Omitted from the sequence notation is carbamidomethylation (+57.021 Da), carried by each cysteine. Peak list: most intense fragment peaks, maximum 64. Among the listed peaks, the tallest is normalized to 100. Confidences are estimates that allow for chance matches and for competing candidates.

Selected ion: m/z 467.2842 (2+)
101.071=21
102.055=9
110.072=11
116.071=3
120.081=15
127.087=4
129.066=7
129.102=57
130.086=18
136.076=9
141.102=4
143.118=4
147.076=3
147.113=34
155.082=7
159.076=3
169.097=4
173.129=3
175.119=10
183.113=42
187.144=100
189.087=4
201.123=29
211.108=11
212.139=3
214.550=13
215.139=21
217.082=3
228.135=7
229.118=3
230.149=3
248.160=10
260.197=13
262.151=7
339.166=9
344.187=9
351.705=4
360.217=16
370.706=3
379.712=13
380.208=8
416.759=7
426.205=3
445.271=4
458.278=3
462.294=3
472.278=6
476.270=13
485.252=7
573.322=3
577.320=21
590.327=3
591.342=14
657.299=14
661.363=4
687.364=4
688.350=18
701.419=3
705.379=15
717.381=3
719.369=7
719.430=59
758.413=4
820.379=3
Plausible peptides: {"TIKETLTK": "99%"}
Elemental formula: C41H76N10O14 | Calculated monoisotopic mass: 932.5542 Da | Mass error: -0.4 ppm | Bond coverage: 7 of 7
Labelled peaks: 102.06 immonium E, 129.10 y1-H2O, 130.09 y1-NH3, 147.11 y1, 187.14 a2, 215.14 b2, 230.15 y2-H2O, 248.16 y2, 351.71 y6-NH3²⁺, 360.22 y6²⁺, 416.76 y7²⁺, 445.27 y4-NH3, 458.28 precursor-H2O²⁺, 462.29 y4, 472.28 b4, 573.32 b5, 591.34 y5, 701.42 y6-H2O, 719.43 y6

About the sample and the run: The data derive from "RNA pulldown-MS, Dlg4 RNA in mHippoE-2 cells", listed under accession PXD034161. The sample analysed here came from Mus musculus. Sample conditions: strain: mHippoE-2; material: hippocampal cell line lysate; extract: RNA pulldown, streptavidin-agarose, biotin elution. Cleaved with trypsin. Note that the instrument was Q Exactive HF.